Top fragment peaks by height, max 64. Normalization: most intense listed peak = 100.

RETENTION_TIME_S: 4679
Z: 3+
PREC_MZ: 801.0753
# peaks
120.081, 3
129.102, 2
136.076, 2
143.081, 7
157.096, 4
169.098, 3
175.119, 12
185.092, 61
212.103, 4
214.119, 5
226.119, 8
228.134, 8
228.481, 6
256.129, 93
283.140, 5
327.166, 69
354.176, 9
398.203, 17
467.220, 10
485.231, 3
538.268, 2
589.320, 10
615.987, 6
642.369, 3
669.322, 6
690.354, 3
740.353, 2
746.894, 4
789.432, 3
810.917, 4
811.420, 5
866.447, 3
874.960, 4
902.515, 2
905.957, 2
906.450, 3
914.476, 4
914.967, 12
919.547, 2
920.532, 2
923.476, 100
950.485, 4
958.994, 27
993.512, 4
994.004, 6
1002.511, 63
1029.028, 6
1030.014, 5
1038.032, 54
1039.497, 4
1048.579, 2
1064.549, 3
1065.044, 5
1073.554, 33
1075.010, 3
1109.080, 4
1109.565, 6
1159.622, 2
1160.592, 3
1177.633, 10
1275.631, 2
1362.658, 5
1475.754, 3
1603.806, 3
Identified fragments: 175.119: y1, 919.547: y7, 1177.633: y9, 589.320: y9++, 690.354: y11++, 746.894: y12++, 810.917: y13++, 923.476: y15++, 958.994: y16++, 1002.511: y17++, 1038.032: y18++, 1073.554: y19++, 185.092: b2, 256.129: b3, 327.166: b4, 398.203: b5, 485.231: b6, 1109.565: b12, 642.369: y5-NH3, 789.432: y6-NH3, 902.515: y7-NH3, 1159.622: y9-H2O, 1275.631: y10-NH3, 1362.658: y11-NH3, 1475.754: y12-NH3, 1603.806: y13-NH3, 914.476: y15-H2O++, 914.967: y15-NH3++, 950.485: y16-NH3++, 993.512: y17-H2O++, 994.004: y17-NH3++, 1029.028: y18-H2O++, 1064.549: y19-H2O++, 1065.044: y19-NH3++, 538.268: b7-H2O, 157.096: a2, 228.134: a3, 143.081: internal AA, 169.098: internal AP, 214.119: internal AAA, 226.119: internal PQ, 354.176: internal PQQ, 669.322: internal PQQLSD, 120.081: Imm-F, 811.420: y13++ M+1
Interpretation: (ac)-AAAAASAPQQLSDEELFSQLRR
ID confidence: confident, 99%
Theoretical neutral mass: 2400.2034 Da
Precursor mass error: +0.3 ppm
Intensity explained: 91%
Bond coverage: 13 of 21
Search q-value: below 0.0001
Protein: Inner nuclear membrane protein Man1 (LEMD3, Q9Y2U8)
Species: Homo sapiens
Neutral mass: 2400.204 Da

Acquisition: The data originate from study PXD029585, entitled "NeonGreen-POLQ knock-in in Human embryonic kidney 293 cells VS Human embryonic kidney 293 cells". Sample organism: Homo sapiens. Sample conditions: strain: HEK-293T; material: nuclear extract; extract: mNeonGreen-Trap immunoprecipitation. Digestion of the proteins employed trypsin. The instrument was Orbitrap Exploris 480, and the fragmentation method was HCD.